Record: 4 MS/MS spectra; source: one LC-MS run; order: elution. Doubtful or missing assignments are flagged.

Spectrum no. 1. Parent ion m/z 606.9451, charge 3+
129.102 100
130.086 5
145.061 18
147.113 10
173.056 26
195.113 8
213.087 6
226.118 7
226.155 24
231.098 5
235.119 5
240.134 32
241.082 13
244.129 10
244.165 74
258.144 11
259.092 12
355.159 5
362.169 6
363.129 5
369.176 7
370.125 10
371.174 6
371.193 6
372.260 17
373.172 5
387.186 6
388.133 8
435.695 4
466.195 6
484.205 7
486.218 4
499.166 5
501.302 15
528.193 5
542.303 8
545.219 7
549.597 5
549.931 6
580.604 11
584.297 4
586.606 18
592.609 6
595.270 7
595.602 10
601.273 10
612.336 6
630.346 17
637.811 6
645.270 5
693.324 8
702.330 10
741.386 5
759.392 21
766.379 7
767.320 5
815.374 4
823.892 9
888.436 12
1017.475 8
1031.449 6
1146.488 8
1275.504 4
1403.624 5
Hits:
- [+43.0058]-EDKEKEEEEEEKPK (0.99)
Identified fragments:
- y1, 147.113
- y2, 244.165
- y3, 372.260
- y4, 501.302
- y5, 630.346
- y6, 759.392
- y7, 888.436
- y8, 1017.475
- y10^2+, 637.811
- y11^2+, 702.330
- y12^2+, 766.379
- y13^2+, 823.892
- y13^3+, 549.597
- b1, 173.056
- b4, 545.219
- y1-18, 129.102
- y1-17, 130.086
- y2-18, 226.155
- y5-18, 612.336
- y6-18, 741.386
- y6-18^2+, 371.193
- y11-18^2+, 693.324
- y13-17^2+, 815.374
- b4-17, 528.193
- a1, 145.061
- precursor-17^3+, 601.273
- internal EE-28, 231.098
- internal KE-18, 240.134
- internal EE-18, 241.082
- internal DK, 244.129
- internal KE, 258.144
- internal EE, 259.092
- internal DKE-18, 355.159
- internal EKE-18, 369.176
- internal EEE-18, 370.125
- internal DKE, 373.172
- internal EKE, 387.186
- internal EEE, 388.133
- y13^3+ isotope, 549.931

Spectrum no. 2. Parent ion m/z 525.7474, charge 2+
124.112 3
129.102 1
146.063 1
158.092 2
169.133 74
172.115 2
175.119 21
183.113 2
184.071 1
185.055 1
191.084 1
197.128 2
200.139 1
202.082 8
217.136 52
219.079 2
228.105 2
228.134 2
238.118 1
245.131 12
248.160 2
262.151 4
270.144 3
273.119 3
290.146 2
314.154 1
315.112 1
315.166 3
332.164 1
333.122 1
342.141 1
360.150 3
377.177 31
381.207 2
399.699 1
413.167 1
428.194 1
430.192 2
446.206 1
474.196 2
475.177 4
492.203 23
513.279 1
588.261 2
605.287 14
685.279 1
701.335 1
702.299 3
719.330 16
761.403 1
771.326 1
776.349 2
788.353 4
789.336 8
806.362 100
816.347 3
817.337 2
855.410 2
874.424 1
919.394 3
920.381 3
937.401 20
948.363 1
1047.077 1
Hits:
- LMSNLDSN[+0.9840]R (0.99)
Identified fragments:
- y1, 175.119
- y2, 290.146
- y3, 377.177
- y4, 492.203
- y5, 605.287
- y6, 719.330
- y7, 806.362
- y8, 937.401
- b2, 245.131
- b3, 332.164
- b4, 446.206
- y1-17, 158.092
- y2-17, 273.119
- y3-17, 360.150
- y4-18, 474.196
- y4-17, 475.177
- y5-17, 588.261
- y6-17, 702.299
- y7-18, 788.353
- y7-17, 789.336
- y8-18, 919.394
- y8-17, 920.381
- b3-18, 314.154
- b4-18, 428.194
- a2, 217.136
- internal SN-18, 184.071
- internal MS-28, 191.084
- internal NL-28, 200.139
- internal SN, 202.082
- internal MS, 219.079
- internal NL, 228.134
- internal MSN-18, 315.112
- internal SNL, 315.166
- internal MSN, 333.122
- internal SNLD, 430.192

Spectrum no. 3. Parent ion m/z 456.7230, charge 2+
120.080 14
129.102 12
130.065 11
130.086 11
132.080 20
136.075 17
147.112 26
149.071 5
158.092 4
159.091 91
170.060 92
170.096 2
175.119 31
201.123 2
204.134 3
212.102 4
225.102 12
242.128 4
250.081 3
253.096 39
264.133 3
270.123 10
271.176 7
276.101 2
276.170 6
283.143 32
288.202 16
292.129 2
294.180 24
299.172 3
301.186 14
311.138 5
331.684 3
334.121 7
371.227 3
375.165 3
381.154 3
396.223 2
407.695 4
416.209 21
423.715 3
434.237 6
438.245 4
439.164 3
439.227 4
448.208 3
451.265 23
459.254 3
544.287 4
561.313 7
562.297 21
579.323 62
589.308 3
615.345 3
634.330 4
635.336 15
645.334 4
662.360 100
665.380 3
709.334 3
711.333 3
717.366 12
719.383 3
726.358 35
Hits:
- WM[+15.9949]QYLR (0.99)
Identified fragments:
- y1, 175.119
- y2, 288.202
- y3, 451.265
- y4, 579.323
- y5, 726.358
- b2, 334.121
- y1-17, 158.092
- y2-17, 271.176
- y3-17, 434.237
- y4-18, 561.313
- y4-17, 562.297
- y5-64, 662.360
- y5-17, 709.334
- b2-64, 270.123
- precursor-17^2+, 448.208
- internal M[+15.9949]QY, 439.164
- immonium Y, 136.075
- immonium W, 159.091

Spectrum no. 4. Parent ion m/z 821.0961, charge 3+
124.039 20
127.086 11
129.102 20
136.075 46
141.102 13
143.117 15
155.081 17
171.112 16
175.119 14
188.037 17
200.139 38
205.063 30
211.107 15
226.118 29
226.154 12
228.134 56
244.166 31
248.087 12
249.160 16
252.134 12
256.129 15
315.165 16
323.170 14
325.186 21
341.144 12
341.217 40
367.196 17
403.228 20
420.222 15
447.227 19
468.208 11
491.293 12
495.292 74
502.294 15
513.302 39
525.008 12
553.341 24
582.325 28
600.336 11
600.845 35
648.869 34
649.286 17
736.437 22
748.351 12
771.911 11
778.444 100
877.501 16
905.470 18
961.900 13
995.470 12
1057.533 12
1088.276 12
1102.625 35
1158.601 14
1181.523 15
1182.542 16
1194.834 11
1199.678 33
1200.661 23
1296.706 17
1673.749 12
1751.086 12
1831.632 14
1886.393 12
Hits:
- NLSPTPASPN[+0.9840]QGPPPQVPVSPGPPK (0.50)
- NLSPTPASPNQ[+0.9840]GPPPQVPVSPGPPK (0.35)
- other (0.15)
The peaks do not settle the modification site.
Identified fragments, assuming the first:
- y2, 244.166
- y3, 341.217
- y3^2+, 171.112
- y5, 495.292
- y6, 582.325
- y8, 778.444
- y11, 1102.625
- y12, 1199.678
- y12^2+, 600.336
- y13^2+, 648.869
- b2, 228.134
- b3, 315.165
- y1-18, 129.102
- y2-18, 226.154
- b2-17, 211.107
- a2, 200.139
- internal GP-28, 127.086
- internal GP, 155.081
- internal PQ, 226.118
- internal GPP, 252.134
- internal PAS, 256.129
- internal PPQ, 323.170
- internal PQV, 325.186
- internal PN[+0.9840]Q, 341.144
- internal PTPA, 367.196
- internal PPPQ, 420.222
- internal PASPN[+0.9840], 468.208

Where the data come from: The analysed material came from Homo sapiens. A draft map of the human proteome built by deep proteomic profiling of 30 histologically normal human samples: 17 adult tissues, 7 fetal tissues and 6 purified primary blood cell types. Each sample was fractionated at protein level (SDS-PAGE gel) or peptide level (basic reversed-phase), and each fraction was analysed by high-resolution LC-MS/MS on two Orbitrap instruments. Conditions of this sample: clinical group: histologically normal; time: adult; material: prostate; extract: basic reversed-phase peptide fractionation; method: basic reversed-phase fractionation, LTQ Orbitrap Elite; fraction: 04. Proteins were cut into peptides with trypsin. Fragmentation: HCD.